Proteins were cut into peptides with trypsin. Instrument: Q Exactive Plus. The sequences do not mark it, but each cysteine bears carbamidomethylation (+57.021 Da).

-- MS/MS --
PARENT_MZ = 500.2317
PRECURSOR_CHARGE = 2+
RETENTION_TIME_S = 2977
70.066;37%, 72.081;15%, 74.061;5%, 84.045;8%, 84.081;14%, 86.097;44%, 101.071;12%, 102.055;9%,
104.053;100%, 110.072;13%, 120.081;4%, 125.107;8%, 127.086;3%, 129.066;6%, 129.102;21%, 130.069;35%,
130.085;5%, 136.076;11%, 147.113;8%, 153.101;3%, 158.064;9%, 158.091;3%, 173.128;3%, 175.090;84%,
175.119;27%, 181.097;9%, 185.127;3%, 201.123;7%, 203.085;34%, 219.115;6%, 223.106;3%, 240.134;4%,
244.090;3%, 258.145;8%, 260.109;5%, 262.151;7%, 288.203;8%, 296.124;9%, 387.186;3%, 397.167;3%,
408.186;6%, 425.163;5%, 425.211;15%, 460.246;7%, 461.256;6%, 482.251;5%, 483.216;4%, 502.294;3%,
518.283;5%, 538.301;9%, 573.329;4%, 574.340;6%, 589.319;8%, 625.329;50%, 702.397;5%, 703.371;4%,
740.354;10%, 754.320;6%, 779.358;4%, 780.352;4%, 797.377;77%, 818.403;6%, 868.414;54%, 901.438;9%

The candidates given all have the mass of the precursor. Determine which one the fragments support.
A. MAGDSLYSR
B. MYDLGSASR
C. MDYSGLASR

A.

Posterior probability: 99%
Ion assignments: 86.10 = imm L/I | 101.07 = int. AG-28 | 104.05 = imm M | 129.07 = int. AG | 136.08 = imm Y | 158.09 = y(1)-17 | 173.13 = int. SL-28 | 175.09 = a(2) | 175.12 = y(1) | 201.12 = int. SL | 203.09 = b(2) | 244.09 = int. AGD | 260.11 = b(3) | 262.15 = y(2) | 408.19 = y(3)-17 | 425.21 = y(3) | 538.30 = y(4) | 625.33 = y(5) | 740.35 = y(6) | 780.35 = y(7)-17 | 797.38 = y(7) | 868.41 = y(8)